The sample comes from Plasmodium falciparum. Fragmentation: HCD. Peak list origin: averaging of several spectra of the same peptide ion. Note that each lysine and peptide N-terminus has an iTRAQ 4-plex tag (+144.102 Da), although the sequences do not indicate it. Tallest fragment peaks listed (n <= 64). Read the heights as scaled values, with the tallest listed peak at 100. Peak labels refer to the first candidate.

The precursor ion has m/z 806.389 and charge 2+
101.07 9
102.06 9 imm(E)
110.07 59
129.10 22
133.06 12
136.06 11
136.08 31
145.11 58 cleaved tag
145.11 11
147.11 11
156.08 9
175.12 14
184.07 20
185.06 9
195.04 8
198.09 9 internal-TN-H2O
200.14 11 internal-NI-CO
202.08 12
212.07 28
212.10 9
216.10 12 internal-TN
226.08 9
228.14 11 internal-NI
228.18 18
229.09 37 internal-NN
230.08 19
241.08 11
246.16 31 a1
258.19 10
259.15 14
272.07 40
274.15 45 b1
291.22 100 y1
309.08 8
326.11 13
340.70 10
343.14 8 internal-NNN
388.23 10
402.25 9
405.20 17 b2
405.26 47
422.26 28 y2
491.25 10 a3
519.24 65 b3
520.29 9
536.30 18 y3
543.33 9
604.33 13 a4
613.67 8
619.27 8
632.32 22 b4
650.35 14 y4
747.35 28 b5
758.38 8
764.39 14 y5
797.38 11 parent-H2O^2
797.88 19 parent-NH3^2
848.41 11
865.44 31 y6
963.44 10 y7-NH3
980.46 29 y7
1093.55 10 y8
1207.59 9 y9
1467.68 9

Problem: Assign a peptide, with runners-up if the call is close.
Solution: EMNIDTNNNMK
Estimated confidence: high